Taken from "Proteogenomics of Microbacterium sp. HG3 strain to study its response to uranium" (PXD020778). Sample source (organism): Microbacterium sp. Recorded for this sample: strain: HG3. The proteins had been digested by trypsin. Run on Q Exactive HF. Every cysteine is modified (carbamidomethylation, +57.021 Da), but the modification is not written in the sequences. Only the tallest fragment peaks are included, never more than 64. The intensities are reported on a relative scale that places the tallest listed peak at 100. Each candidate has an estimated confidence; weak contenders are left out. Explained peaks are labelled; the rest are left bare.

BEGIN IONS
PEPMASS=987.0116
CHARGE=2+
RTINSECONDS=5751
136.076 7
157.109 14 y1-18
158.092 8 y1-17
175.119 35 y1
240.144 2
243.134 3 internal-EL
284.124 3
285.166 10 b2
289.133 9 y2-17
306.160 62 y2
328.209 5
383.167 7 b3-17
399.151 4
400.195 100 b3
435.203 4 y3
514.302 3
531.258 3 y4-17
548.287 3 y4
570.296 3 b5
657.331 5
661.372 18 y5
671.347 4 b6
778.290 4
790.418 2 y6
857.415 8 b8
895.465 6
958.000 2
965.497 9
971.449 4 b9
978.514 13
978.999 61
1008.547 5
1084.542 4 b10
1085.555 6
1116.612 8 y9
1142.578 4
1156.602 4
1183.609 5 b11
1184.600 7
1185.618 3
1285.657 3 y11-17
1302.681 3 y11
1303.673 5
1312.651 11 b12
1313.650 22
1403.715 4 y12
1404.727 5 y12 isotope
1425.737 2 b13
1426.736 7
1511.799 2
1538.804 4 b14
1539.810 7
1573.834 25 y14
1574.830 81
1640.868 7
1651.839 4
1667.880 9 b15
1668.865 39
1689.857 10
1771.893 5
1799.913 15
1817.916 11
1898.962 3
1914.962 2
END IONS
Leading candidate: RQDGLTGENLVELLEMR
Reliability: firm
Other contenders: none close
Modifications: none
Chemical formula: C82H141N25O29S
Theoretical neutral mass: 1972.0048 Da
Precursor mass error: +2.0 ppm
Matched intensity: 50%
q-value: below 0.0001